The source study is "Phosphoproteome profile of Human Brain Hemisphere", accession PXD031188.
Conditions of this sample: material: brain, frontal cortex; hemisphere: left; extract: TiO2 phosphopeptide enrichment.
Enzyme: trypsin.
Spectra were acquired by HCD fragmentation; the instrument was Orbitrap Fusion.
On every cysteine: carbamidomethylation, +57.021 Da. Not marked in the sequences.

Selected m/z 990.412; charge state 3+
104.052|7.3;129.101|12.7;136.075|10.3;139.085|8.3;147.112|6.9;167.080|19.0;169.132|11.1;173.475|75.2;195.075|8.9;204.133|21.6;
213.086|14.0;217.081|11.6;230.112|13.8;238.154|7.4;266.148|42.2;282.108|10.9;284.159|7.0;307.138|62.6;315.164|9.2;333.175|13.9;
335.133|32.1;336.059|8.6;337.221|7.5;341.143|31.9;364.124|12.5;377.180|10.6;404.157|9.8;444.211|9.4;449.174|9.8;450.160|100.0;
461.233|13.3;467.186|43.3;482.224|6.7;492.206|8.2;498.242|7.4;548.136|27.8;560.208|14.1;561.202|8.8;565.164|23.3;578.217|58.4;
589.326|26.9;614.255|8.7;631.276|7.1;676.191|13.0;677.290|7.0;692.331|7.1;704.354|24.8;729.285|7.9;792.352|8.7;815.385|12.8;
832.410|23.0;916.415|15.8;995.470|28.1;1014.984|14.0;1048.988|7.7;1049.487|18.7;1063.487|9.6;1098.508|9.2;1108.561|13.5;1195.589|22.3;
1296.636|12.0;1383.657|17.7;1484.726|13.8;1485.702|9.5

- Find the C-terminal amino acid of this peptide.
  The residue is lysine (K).

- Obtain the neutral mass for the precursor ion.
  2968.214 Da, which is the difference m/z − 1.00728 multiplied by 3.

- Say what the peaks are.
  147.112 y(1), 204.133 y(2), 333.175 y(3), 461.233 y(4), 589.326 y(5), 704.354 y(6), 832.410 y(7), 995.470 y(8), 498.242 y(8)++, 1108.561 y(9), 1195.589 y(10), 1296.636 y(11), 1383.657 y(12), 692.331 y(12)++, 1484.726 y(13), 916.415 y(16)++, 336.059 b(3), 548.136 b(5), 676.191 b(6), 129.101 y(1)-H2O, 315.164 y(3)-H2O, 444.211 y(4)-NH3, 815.385 y(7)-NH3, 1048.988 y(19)-H3PO4++, 335.133 b(4)-H3PO4, 450.160 b(5)-H3PO4, 578.217 b(6)-H3PO4, 677.290 b(7)-H3PO4, 213.086 int(PD), 217.081 int(SE), 266.148 int(PVS-H2O), 284.159 int(PVS), 341.143 int(PDQ), 364.124 int(VS[Phospho]P), 104.052 immonium M, 136.075 immonium Y, 1049.487 y(19)-H3PO4++ M+1

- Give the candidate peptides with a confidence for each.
  [Gln->pyro-Glu]-QGS[Phospho]PDQVS[Phospho]PVSEMTSTSLYQDKQEGK 98%

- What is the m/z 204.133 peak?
  Peak m/z 204.133 -> y(2): the last 2 residues (GK), charge 1+.

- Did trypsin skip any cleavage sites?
  1 missed: after K22.